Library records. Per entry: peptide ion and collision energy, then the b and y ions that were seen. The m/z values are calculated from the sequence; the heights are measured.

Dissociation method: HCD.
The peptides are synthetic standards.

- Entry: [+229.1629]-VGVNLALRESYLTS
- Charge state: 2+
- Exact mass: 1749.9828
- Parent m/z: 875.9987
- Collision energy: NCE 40
	MZ:106.050 height:2 ion:y1
	MZ:207.098 height:25 ion:y2
	MZ:320.182 height:2 ion:y3
	MZ:329.239 height:86 ion:b1
	MZ:386.260 height:82 ion:b2
	MZ:485.328 height:44 ion:b3
	MZ:526.843 height:16 ion:b8(2+)
	MZ:591.364 height:6 ion:b9(2+)
	MZ:599.371 height:100 ion:b4
	MZ:634.880 height:12 ion:b10(2+)
	MZ:712.456 height:65 ion:b5
	MZ:716.411 height:14 ion:b11(2+)
	MZ:772.954 height:8 ion:b12(2+)
	MZ:783.493 height:91 ion:b6
	MZ:823.477 height:5 ion:b13(2+)
	MZ:855.421 height:8 ion:y7
	MZ:896.577 height:29 ion:b7
	MZ:968.505 height:6 ion:y8
	MZ:1039.542 height:11 ion:y9
	MZ:1152.626 height:9 ion:y10
	MZ:1266.669 height:8 ion:y11
	MZ:1365.737 height:3 ion:y12
	MZ:1422.759 height:19 ion:y13

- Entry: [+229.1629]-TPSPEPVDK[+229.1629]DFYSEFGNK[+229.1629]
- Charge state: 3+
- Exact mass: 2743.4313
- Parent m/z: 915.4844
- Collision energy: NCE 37
	MZ:331.218 height:100 ion:b1
	MZ:376.276 height:56 ion:y1
	MZ:490.319 height:13 ion:y2
	MZ:515.303 height:21 ion:b3
	MZ:537.277 height:1 ion:y7(2+)
	MZ:547.340 height:30 ion:y3
	MZ:694.409 height:26 ion:y4
	MZ:705.406 height:3 ion:b9(2+)
	MZ:741.398 height:26 ion:b5
	MZ:762.919 height:26 ion:b10(2+)
	MZ:823.451 height:11 ion:y5
	MZ:836.453 height:6 ion:b11(2+)
	MZ:838.451 height:6 ion:b6
	MZ:846.953 height:41 ion:y10(2+)
	MZ:904.467 height:14 ion:y11(2+)
	MZ:910.483 height:31 ion:y6
	MZ:917.985 height:4 ion:b12(2+)
	MZ:937.519 height:4 ion:b7
	MZ:961.501 height:3 ion:b13(2+)
	MZ:1002.528 height:37 ion:y13(2+)
	MZ:1026.022 height:4 ion:b14(2+)
	MZ:1052.546 height:16 ion:b8
	MZ:1073.547 height:14 ion:y7
	MZ:1115.575 height:24 ion:y15(2+)
	MZ:1159.091 height:7 ion:y16(2+)
	MZ:1207.618 height:24 ion:y17(2+)
	MZ:1220.615 height:21 ion:y8
	MZ:1335.642 height:10 ion:y9
	MZ:1692.900 height:3 ion:y10

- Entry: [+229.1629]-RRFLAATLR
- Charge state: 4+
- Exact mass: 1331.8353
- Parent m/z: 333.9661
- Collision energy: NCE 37
	MZ:175.119 height:100 ion:y1
	MZ:181.462 height:15 ion:b2(3+)
	MZ:193.639 height:6 ion:b1(2+)
	MZ:230.485 height:15 ion:b3(3+)
	MZ:271.690 height:12 ion:b2(2+)
	MZ:288.203 height:54 ion:y2
	MZ:291.859 height:4 ion:b5(3+)
	MZ:322.708 height:67 ion:y6(2+)
	MZ:345.224 height:23 ion:b3(2+)
	MZ:386.271 height:10 ion:b1
	MZ:389.251 height:48 ion:y3
	MZ:401.766 height:22 ion:b4(2+)
	MZ:437.285 height:17 ion:b5(2+)
	MZ:460.288 height:34 ion:y4
	MZ:472.803 height:8 ion:b6(2+)
	MZ:531.325 height:24 ion:y5
	MZ:644.409 height:10 ion:y6
	MZ:791.477 height:4 ion:y7

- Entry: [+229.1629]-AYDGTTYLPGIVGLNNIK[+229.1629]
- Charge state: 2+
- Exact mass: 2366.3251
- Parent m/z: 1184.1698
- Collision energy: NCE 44
	MZ:301.207 height:63 ion:b1
	MZ:376.276 height:51 ion:y1
	MZ:464.271 height:29 ion:b2
	MZ:489.360 height:19 ion:y2
	MZ:579.298 height:100 ion:b3
	MZ:603.403 height:14 ion:y3
	MZ:636.319 height:27 ion:b4
	MZ:717.446 height:15 ion:y4
	MZ:737.367 height:43 ion:b5
	MZ:830.530 height:4 ion:y5
	MZ:838.414 height:61 ion:b6
	MZ:887.551 height:15 ion:y6
	MZ:986.620 height:6 ion:y7
	MZ:1001.478 height:38 ion:b7
	MZ:1099.704 height:2 ion:y8
	MZ:1114.562 height:22 ion:b8
	MZ:1156.725 height:2 ion:y9
	MZ:1253.778 height:8 ion:y10
	MZ:1268.636 height:5 ion:b10

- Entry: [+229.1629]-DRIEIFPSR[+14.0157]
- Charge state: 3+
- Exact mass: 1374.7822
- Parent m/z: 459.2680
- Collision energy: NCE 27
	MZ:187.113 height:4 ion:y3(2+)
	MZ:189.135 height:59 ion:y1
	MZ:251.153 height:20 ion:b2(2+)
	MZ:260.648 height:4 ion:y4(2+)
	MZ:345.197 height:43 ion:b1
	MZ:372.216 height:63 ion:b4(2+)
	MZ:373.219 height:49 ion:y3
	MZ:428.758 height:28 ion:b5(2+)
	MZ:438.253 height:3 ion:y7(2+)
	MZ:502.292 height:100 ion:b6(2+)
	MZ:516.303 height:37 ion:y8(2+)
	MZ:520.288 height:40 ion:y4
	MZ:550.819 height:12 ion:b7(2+)
	MZ:594.335 height:98 ion:b8(2+)
	MZ:633.372 height:42 ion:y5
	MZ:762.414 height:12 ion:y6
	MZ:875.499 height:12 ion:y7

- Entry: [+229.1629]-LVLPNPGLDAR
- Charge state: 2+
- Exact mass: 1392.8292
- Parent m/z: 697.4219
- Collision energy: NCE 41
	MZ:175.119 height:21 ion:y1
	MZ:246.156 height:100 ion:y2
	MZ:343.254 height:56 ion:b1
	MZ:361.183 height:3 ion:y3
	MZ:442.323 height:60 ion:b2
	MZ:531.289 height:2 ion:y5
	MZ:555.407 height:41 ion:b3
	MZ:628.341 height:13 ion:y6
	MZ:652.460 height:1 ion:b4
	MZ:742.384 height:2 ion:y7
	MZ:766.502 height:16 ion:b5
	MZ:839.437 height:28 ion:y8
	MZ:920.577 height:2 ion:b7
	MZ:952.521 height:11 ion:y9
	MZ:1051.589 height:13 ion:y10
	MZ:1148.688 height:2 ion:b9

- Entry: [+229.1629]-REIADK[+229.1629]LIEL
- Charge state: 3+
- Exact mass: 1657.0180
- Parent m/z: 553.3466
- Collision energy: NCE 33
	MZ:132.102 height:14 ion:y1
	MZ:258.161 height:12 ion:b2(2+)
	MZ:261.145 height:7 ion:y2
	MZ:314.703 height:5 ion:b3(2+)
	MZ:350.221 height:10 ion:b4(2+)
	MZ:407.735 height:100 ion:b5(2+)
	MZ:515.314 height:19 ion:b2
	MZ:586.364 height:21 ion:b6(2+)
	MZ:642.906 height:55 ion:b7(2+)
	MZ:699.435 height:55 ion:b4
	MZ:763.969 height:33 ion:b9(2+)
	MZ:814.462 height:7 ion:b5
	MZ:844.570 height:24 ion:y5
	MZ:1143.719 height:2 ion:y8

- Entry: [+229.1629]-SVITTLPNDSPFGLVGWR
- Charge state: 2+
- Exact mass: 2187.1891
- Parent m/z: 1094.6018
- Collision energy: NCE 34
	MZ:175.119 height:12 ion:y1
	MZ:317.202 height:32 ion:b1
	MZ:361.198 height:3 ion:y2
	MZ:416.271 height:59 ion:b2
	MZ:418.220 height:9 ion:y3
	MZ:517.288 height:5 ion:y4
	MZ:529.355 height:56 ion:b3
	MZ:630.402 height:36 ion:b4
	MZ:731.450 height:51 ion:b5
	MZ:844.534 height:61 ion:b6
	MZ:931.515 height:15 ion:y8
	MZ:1018.547 height:95 ion:y9
	MZ:1133.574 height:5 ion:y10
	MZ:1170.657 height:26 ion:b9
	MZ:1257.689 height:7 ion:b10
	MZ:1344.670 height:100 ion:y12
	MZ:1457.754 height:18 ion:y13
	MZ:1558.801 height:14 ion:y14
	MZ:1659.849 height:15 ion:y15
	MZ:1772.933 height:6 ion:y16
	MZ:1872.001 height:3 ion:y17

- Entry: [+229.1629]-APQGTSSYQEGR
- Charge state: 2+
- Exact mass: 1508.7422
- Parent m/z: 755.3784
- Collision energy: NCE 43
	MZ:175.119 height:35 ion:y1
	MZ:232.140 height:65 ion:y2
	MZ:301.207 height:100 ion:b1
	MZ:361.183 height:12 ion:y3
	MZ:398.260 height:6 ion:b2
	MZ:489.242 height:10 ion:y4
	MZ:526.319 height:10 ion:b3
	MZ:583.340 height:10 ion:b4
	MZ:652.305 height:11 ion:y5
	MZ:684.388 height:6 ion:b5
	MZ:739.337 height:11 ion:y6
	MZ:771.420 height:8 ion:b6
	MZ:826.369 height:12 ion:y7
	MZ:858.452 height:15 ion:b7
	MZ:927.417 height:5 ion:y8
	MZ:984.438 height:31 ion:y9
	MZ:1021.515 height:9 ion:b8
	MZ:1112.497 height:9 ion:y10
	MZ:1209.549 height:66 ion:y11

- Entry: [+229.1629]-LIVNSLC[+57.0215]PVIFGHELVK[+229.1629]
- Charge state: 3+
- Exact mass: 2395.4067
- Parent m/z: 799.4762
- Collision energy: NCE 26
	MZ:343.254 height:29 ion:b1
	MZ:376.276 height:70 ion:y1
	MZ:427.768 height:90 ion:y5(2+)
	MZ:456.279 height:41 ion:y6(2+)
	MZ:456.338 height:21 ion:b2
	MZ:475.344 height:57 ion:y2
	MZ:529.813 height:78 ion:y7(2+)
	MZ:555.407 height:19 ion:b3
	MZ:586.355 height:43 ion:y8(2+)
	MZ:588.428 height:82 ion:y3
	MZ:669.450 height:10 ion:b4
	MZ:684.416 height:84 ion:y10(2+)
	MZ:717.471 height:78 ion:y4
	MZ:756.482 height:21 ion:b5
	MZ:764.431 height:33 ion:y11(2+)
	MZ:820.973 height:7 ion:y12(2+)
	MZ:840.479 height:55 ion:b13(2+)
	MZ:854.530 height:37 ion:y5
	MZ:864.489 height:6 ion:y13(2+)
	MZ:869.566 height:60 ion:b6
	MZ:905.000 height:98 ion:b14(2+)
	MZ:911.551 height:70 ion:y6
	MZ:921.511 height:15 ion:y14(2+)
	MZ:961.542 height:53 ion:b15(2+)
	MZ:971.045 height:24 ion:y15(2+)
	MZ:1011.076 height:42 ion:b16(2+)
	MZ:1027.587 height:23 ion:y16(2+)
	MZ:1029.596 height:100 ion:b7
	MZ:1058.620 height:69 ion:y7
	MZ:1171.704 height:21 ion:y8
	MZ:1225.718 height:29 ion:b9
	MZ:1270.772 height:3 ion:y9
	MZ:1338.802 height:23 ion:b10
	MZ:1367.825 height:18 ion:y10
	MZ:1485.870 height:12 ion:b11
	MZ:1527.855 height:3 ion:y11
	MZ:1542.891 height:17 ion:b12

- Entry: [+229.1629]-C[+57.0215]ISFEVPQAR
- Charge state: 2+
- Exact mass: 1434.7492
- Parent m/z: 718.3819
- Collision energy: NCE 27
	MZ:175.119 height:60 ion:y1
	MZ:390.201 height:100 ion:b1
	MZ:471.267 height:60 ion:y4
	MZ:503.285 height:40 ion:b2
	MZ:570.336 height:80 ion:y5
	MZ:590.317 height:20 ion:b3
	MZ:866.428 height:80 ion:b5
	MZ:933.479 height:40 ion:y8
	MZ:965.496 height:60 ion:b6
	MZ:1046.563 height:20 ion:y9

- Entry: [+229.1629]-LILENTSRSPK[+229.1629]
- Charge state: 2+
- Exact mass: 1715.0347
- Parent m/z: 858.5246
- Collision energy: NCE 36
	MZ:343.254 height:100 ion:b1
	MZ:376.276 height:42 ion:y1
	MZ:402.250 height:4 ion:y5(2+)
	MZ:456.338 height:69 ion:b2
	MZ:473.328 height:52 ion:y2
	MZ:509.796 height:27 ion:y7(2+)
	MZ:560.361 height:35 ion:y3
	MZ:569.422 height:35 ion:b3
	MZ:578.848 height:16 ion:b8(2+)
	MZ:622.364 height:10 ion:b9(2+)
	MZ:687.401 height:12 ion:y10(2+)
	MZ:698.465 height:36 ion:b4
	MZ:803.494 height:14 ion:y5
	MZ:812.508 height:18 ion:b5
	MZ:904.541 height:13 ion:y6
	MZ:913.556 height:8 ion:b6
	MZ:1000.588 height:6 ion:b7
	MZ:1018.584 height:35 ion:y7
	MZ:1147.627 height:30 ion:y8
	MZ:1156.689 height:19 ion:b8
	MZ:1243.721 height:26 ion:b9
	MZ:1260.711 height:55 ion:y9
	MZ:1373.795 height:53 ion:y10

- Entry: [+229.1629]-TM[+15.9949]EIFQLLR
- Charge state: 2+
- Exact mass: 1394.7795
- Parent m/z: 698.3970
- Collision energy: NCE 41
	MZ:175.119 height:100 ion:y1
	MZ:288.203 height:10 ion:y2
	MZ:331.218 height:26 ion:b1
	MZ:401.287 height:12 ion:y3
	MZ:478.253 height:3 ion:b2
	MZ:529.346 height:7 ion:y4
	MZ:607.296 height:18 ion:b3
	MZ:676.414 height:16 ion:y5
	MZ:720.380 height:18 ion:b4
	MZ:789.498 height:29 ion:y6
	MZ:867.448 height:10 ion:b5
	MZ:918.541 height:17 ion:y7
	MZ:995.507 height:15 ion:b6
	MZ:1108.591 height:3 ion:b7

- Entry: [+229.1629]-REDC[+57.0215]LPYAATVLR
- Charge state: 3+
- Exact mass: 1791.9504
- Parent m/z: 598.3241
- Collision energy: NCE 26
	MZ:175.119 height:17 ion:y1
	MZ:315.674 height:100 ion:b3(2+)
	MZ:387.271 height:3 ion:y3
	MZ:395.689 height:16 ion:b4(2+)
	MZ:445.758 height:30 ion:y8(2+)
	MZ:452.231 height:49 ion:b5(2+)
	MZ:488.319 height:3 ion:y4
	MZ:500.758 height:17 ion:b6(2+)
	MZ:559.356 height:17 ion:y5
	MZ:582.289 height:30 ion:b7(2+)
	MZ:617.808 height:20 ion:b8(2+)
	MZ:630.393 height:19 ion:y6
	MZ:653.327 height:11 ion:b9(2+)
	MZ:703.850 height:13 ion:b10(2+)
	MZ:753.385 height:15 ion:b11(2+)
	MZ:793.457 height:11 ion:y7
	MZ:809.927 height:24 ion:b12(2+)
	MZ:890.509 height:52 ion:y8
	MZ:903.456 height:11 ion:b5
	MZ:1003.594 height:9 ion:y9
	MZ:1163.624 height:36 ion:y10